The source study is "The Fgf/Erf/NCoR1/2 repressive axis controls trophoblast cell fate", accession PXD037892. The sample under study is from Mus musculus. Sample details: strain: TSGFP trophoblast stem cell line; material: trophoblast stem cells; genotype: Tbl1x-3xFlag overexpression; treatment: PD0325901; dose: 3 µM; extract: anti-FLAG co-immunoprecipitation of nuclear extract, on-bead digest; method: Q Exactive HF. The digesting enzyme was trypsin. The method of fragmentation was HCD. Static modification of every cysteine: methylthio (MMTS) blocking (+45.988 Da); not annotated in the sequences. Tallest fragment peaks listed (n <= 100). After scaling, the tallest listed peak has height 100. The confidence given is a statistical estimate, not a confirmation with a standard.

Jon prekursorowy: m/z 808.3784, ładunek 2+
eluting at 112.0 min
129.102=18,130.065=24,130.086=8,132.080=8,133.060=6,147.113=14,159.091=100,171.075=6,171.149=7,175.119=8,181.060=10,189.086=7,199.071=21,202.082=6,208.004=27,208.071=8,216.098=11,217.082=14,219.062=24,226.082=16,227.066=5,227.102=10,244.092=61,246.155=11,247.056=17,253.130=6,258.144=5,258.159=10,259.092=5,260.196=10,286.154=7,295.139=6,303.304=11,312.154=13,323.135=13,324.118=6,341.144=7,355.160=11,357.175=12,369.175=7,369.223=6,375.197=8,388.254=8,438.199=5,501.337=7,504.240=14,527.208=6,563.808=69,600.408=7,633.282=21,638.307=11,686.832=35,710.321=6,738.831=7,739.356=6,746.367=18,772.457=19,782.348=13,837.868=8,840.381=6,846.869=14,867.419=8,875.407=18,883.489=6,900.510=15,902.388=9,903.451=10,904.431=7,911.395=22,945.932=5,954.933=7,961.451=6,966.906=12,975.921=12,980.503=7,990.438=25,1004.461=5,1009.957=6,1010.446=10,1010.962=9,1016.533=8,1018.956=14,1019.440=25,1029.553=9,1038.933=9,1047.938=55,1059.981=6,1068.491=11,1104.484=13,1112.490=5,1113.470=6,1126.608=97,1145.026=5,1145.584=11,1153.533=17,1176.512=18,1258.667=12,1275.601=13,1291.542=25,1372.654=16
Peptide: ENPCPEQGDVIQIK
Probability correct: 99%
Mods: only the fixed ones
Molecular formula: C67H110N18O24S2
Calculated monoisotopic mass: 1614.7382 Da
Mass error: +2.5 ppm
Intensity explained: 34%
Bonds covered: 11 of 13
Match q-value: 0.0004
Protein's organism: Mus musculus
Order not fixed by the main ion series: E1-N2, G8-D9
Annotation: 147.113 = y1 +K, 260.196 = y2 +I, 388.254 = y3 +Q, 501.337 = y4 +I, 600.408 = y5 +V, 772.457 = y7 +GD, 900.510 = y8 +Q, 1029.553 = y9 +E, 1126.608 = y10 +P, 563.808 = y10(2+), 1275.601 = y11 +C, 638.307 = y11(2+), 1372.654 = y12 +P, 686.832 = y12(2+), 244.092 = b2 +EN, 341.144 = b3 +P, 129.102 = y1-H2O, 130.086 = y1-NH3, 883.489 = y8-NH3, 226.082 = b2-H2O, 227.066 = b2-NH3, 323.135 = b3-H2O, 324.118 = b3-NH3, 216.098 = a2, 355.160 = int. PEQ, 527.208 = int. PEQGD
Apparently also in the isolation window: ESLGSEEESGKDWDELEEEAR (3+), giving 175.119 = y1, 217.082 = b2, 246.155 = y2, 375.197 = y3, 504.240 = y4, 633.282 = y5, 746.367 = y6, 875.407 = y7, 990.438 = y8, 1176.512 = y9, 1291.542 = y10